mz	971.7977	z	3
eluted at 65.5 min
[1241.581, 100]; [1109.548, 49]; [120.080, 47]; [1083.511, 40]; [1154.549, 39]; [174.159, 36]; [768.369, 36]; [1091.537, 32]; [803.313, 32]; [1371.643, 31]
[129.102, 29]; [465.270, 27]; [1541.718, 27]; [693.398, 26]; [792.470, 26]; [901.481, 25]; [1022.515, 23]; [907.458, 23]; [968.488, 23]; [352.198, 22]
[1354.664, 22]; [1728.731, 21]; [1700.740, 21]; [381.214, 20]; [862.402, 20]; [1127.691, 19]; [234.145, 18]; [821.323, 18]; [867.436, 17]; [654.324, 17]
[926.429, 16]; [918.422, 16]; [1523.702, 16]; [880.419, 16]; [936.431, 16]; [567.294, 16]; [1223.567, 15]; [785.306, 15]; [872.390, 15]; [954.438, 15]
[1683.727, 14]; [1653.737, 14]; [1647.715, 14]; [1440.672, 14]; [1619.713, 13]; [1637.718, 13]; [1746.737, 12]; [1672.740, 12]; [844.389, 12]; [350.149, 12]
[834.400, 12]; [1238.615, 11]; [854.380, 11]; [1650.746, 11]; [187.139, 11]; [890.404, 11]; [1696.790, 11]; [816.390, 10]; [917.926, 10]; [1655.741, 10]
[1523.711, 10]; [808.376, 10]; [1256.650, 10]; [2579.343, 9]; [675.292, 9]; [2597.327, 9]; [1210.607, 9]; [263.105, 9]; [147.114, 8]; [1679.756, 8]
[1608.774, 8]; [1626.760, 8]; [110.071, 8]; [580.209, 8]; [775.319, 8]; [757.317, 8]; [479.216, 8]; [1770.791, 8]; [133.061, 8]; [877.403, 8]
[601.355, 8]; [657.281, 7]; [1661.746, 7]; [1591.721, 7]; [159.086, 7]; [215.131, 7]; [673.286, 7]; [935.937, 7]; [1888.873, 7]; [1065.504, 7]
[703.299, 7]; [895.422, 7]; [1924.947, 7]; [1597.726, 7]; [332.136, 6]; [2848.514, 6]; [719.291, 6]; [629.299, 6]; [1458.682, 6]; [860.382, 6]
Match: TIHIVEVDDSFDSTISADTVNSWFSK - 0.99
Modified residues: none | Chemical formula: C129H193N31O46 | Share of listed intensity explained: 48% | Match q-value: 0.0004
Labelled peaks: {"110.07": "H immonium", "120.08": "F immonium", "129.10": "y(1)-H2O", "147.11": "y(1)", "234.15": "y(2)", "263.11": "internal FD", "352.20": "b(3)", "381.21": "y(3)", "567.29": "y(4)", "654.32": "y(5)", "693.40": "b(6)", "768.37": "y(6)", "792.47": "b(7)", "867.44": "y(7)", "880.42": "b(16)++", "968.49": "y(8)", "1022.52": "b(9)", "1065.50": "y(9)-H2O", "1083.51": "y(9)", "1091.54": "b(10)-H2O", "1109.55": "b(10)", "1154.55": "y(10)", "1223.57": "y(11)-H2O", "1238.62": "b(11)-H2O", "1241.58": "y(11)", "1354.66": "y(12)", "1371.64": "b(12)", "1440.67": "b(13)-H2O", "1458.68": "b(13)", "1541.72": "b(14)-H2O"}

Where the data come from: The protease here was trypsin.